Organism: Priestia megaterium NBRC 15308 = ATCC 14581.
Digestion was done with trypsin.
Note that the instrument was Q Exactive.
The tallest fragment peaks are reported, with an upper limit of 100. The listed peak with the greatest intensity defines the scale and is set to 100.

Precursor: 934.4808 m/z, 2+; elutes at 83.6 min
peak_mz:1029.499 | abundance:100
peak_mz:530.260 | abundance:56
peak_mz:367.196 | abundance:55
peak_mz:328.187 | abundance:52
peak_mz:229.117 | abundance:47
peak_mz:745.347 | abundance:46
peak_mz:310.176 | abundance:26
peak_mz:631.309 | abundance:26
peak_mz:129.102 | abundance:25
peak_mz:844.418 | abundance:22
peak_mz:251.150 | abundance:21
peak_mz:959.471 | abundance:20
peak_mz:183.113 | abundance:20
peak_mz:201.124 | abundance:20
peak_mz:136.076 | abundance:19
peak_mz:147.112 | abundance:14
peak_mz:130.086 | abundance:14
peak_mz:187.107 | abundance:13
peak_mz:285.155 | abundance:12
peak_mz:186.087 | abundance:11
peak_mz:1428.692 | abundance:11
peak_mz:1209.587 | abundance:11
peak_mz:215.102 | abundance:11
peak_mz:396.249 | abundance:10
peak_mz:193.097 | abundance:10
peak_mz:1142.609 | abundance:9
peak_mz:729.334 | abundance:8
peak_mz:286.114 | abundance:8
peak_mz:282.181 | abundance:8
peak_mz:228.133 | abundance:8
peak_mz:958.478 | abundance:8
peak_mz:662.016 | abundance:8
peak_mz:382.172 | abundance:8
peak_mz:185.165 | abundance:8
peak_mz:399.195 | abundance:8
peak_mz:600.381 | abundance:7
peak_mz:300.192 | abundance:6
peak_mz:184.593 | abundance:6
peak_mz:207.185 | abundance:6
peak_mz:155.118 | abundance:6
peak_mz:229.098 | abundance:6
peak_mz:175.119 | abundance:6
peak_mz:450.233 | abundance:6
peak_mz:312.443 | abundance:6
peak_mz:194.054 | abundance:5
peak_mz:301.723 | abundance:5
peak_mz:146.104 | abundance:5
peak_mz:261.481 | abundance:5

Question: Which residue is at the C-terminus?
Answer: Lysine, written K.

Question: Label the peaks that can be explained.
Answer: y1 +K 147.112 | y2 +Y 310.176 | y3 +G 367.196 | y4 +Y 530.260 | y5 +T 631.309 | y6 +N 745.347 | y7 +V 844.418 | y9 +AN 1029.499 | b2 +LD 229.117 | b3 +V 328.187 | y1-H2O 129.102 | y1-NH3 130.086 | a2 201.124 | a3 300.192 | int(AN) 186.087 | int(DV-CO) 187.107 | int(DV) 215.102 | int(NI) 228.133 | int(LGN) 285.155 | int(GNN) 286.114 | int(LGNN) 399.195 | imm Y 136.076

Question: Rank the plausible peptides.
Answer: LDVLGNNIANVNTYGYK [confident]

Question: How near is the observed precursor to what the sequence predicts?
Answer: Calculated m/z 934.4811 implies an error of -0.3 ppm.

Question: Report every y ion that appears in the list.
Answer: y1, y2, y3, y4, y5, y6, y7 and y9.

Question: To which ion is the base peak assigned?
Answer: At m/z 1029.499: y9, corresponding to the last 9 residues (ANVNTYGYK), charge 1+.